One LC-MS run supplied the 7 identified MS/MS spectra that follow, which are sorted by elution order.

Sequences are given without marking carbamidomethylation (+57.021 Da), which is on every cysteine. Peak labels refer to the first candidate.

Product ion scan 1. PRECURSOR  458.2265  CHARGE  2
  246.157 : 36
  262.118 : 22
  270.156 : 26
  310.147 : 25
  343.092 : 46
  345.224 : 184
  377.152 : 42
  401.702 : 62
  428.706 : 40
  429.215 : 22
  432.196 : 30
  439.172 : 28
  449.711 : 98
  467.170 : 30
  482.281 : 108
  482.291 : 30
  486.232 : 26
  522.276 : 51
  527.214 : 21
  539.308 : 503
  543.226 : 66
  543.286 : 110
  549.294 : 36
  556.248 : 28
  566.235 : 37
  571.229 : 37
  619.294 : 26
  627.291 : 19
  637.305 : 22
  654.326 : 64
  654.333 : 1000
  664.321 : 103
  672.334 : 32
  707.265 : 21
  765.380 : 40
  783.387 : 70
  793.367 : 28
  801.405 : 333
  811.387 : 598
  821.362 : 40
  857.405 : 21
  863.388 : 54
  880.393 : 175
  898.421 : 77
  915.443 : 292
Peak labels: 246.157 (y2 +AR) | 345.224 (y3 +V) | 482.281 (y4 +H) | 539.308 (y5 +G) | 270.156 (y5²⁺) | 654.333 (y6 +D) | 801.405 (y7 +F) | 262.118 (b2 +NF) | 377.152 (b3 +D) | 571.229 (b5 +GH) | 522.276 (y5-NH3) | 637.305 (y6-NH3) | 783.387 (y7-H2O) | 449.711 (parent-NH3²⁺) | 915.443 (parent)
Assignment: NFDGHVAR
Reliability: confident
Not ruled out: none close

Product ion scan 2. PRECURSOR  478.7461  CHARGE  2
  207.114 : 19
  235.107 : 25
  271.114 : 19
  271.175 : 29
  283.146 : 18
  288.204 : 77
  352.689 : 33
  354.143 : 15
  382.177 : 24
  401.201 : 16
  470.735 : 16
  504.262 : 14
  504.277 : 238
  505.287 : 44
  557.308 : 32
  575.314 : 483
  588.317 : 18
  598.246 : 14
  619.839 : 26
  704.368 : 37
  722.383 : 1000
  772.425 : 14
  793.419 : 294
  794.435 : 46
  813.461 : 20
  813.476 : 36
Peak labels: 288.204 (y2 +IR) | 504.277 (y4 +SE) | 575.314 (y5 +A) | 722.383 (y6 +F) | 793.419 (y7 +A) | 235.107 (b2 +YA) | 382.177 (b3 +F) | 271.175 (y2-NH3) | 557.308 (y5-H2O) | 704.368 (y6-H2O) | 352.689 (y6-H2O²⁺) | 207.114 (a2) | 401.201 (int ASEI)
Assignment: YAFASEIR
Reliability: confident
Not ruled out: none close

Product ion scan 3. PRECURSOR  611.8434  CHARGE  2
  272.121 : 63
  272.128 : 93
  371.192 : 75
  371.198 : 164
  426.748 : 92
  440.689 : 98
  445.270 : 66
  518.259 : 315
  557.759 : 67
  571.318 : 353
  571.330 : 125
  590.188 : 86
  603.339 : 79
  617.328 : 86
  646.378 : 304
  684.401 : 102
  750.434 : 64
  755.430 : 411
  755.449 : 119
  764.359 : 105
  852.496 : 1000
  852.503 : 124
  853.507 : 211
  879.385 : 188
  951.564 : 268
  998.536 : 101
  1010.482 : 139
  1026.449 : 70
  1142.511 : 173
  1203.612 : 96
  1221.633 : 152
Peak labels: 571.318 (y5) | 684.401 (y6 +L) | 755.449 (y7 +A) | 852.496 (y8 +P) | 426.748 (y8²⁺) | 951.564 (y9 +V) | 272.121 (b3 +AAE) | 371.192 (b4 +V) | 603.339 (parent-NH3²⁺) | 853.507 (y8 M+1)
Assignment: AAEVPALPVAER
Reliability: fairly confident
Not ruled out: none close

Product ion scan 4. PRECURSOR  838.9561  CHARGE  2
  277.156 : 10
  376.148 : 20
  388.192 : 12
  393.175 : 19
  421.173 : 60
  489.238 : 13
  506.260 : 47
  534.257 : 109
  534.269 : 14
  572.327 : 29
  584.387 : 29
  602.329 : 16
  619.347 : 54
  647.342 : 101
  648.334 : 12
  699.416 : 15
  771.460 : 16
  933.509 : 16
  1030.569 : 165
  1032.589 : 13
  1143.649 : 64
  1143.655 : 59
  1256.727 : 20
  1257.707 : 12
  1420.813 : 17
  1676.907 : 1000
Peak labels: 584.387 (y5) | 699.416 (y6 +D) | 933.509 (y8 +YA) | 1030.569 (y9 +P) | 1143.655 (y10 +L) | 572.327 (y10²⁺) | 1256.727 (y11 +I) | 421.173 (b4) | 534.257 (b5 +I) | 647.342 (b6 +L) | 393.175 (a4) | 506.260 (a5) | 619.347 (a6) | 1676.907 (parent)
Assignment: GAEYILPYADRPIAK
Reliability: fairly confident
Not ruled out: none close

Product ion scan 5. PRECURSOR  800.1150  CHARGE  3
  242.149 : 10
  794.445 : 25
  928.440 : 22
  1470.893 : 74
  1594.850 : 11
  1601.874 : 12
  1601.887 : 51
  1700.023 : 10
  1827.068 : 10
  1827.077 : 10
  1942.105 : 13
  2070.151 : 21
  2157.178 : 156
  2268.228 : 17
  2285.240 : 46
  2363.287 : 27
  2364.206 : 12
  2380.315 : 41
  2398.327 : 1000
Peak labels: 1470.893 (y14) | 1827.068 (y17 +QID) | 1942.105 (y18 +D) | 2070.151 (y19 +Q) | 2157.178 (y20 +S) | 2285.240 (y21 +Q) | 242.149 (b2 +IQ) | 928.440 (b8) | 1594.850 (b14) | 2268.228 (y21-NH3) | 794.445 (parent-NH3³⁺) | 2398.327 (parent)
Assignment: IQSQDQIDPKAEKITLALATSK
Reliability: fairly confident
Not ruled out: none close

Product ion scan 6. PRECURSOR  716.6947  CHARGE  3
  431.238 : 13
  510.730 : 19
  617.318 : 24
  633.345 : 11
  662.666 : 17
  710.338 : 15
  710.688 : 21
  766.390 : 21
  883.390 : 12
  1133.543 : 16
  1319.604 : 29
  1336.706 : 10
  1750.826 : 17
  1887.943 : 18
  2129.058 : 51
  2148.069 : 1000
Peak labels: 431.238 (y4) | 617.318 (y5 +W) | 633.345 (y11²⁺) | 1336.706 (y12 +A) | 1887.943 (y17) | 883.390 (b8) | 510.730 (b9²⁺ +H) | 1133.543 (b10 +L) | 1319.604 (b12 +GE) | 766.390 (b14²⁺ +VL) | 710.688 (parent-H2O³⁺) | 2148.069 (parent)
Assignment: YPDHEVAAHLGEVLWAQGR
Reliability: fairly confident
Not ruled out: none close

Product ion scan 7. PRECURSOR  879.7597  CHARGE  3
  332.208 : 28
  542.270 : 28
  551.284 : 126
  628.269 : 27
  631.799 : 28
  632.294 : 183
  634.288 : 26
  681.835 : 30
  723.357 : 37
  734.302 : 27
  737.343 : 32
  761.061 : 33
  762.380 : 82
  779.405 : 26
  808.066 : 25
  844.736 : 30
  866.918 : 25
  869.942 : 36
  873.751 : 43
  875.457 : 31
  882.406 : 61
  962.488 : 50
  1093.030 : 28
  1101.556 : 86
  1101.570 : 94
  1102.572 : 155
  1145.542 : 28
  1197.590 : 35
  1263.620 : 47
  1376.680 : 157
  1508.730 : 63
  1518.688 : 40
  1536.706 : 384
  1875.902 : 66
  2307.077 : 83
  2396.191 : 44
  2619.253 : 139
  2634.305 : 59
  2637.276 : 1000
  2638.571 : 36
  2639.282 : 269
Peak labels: 762.380 (y7) | 875.457 (y8 +I) | 1101.556 (y10 +PE) | 551.284 (y10²⁺) | 1197.590 (y20²⁺) | 634.288 (b5) | 632.294 (b10²⁺) | 1376.680 (b11 +L) | 1536.706 (b12 +C) | 1875.902 (b15 +PEI) | 2307.077 (b19) | 542.270 (y10-H2O²⁺) | 1518.688 (b12-H2O) | 1145.542 (b19-NH3²⁺) | 873.751 (parent-H2O³⁺)
Assignment: QDAYRPWFAQLCPEIGCTLPSK
Reliability: fairly confident
Not ruled out: none close

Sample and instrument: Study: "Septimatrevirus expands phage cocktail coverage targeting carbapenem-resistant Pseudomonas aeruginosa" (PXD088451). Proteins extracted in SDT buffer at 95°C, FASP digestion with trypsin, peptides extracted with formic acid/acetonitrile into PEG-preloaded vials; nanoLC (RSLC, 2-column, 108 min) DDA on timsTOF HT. The proteins were cleaved with trypsin. The spectra were recorded on timsTOF HT.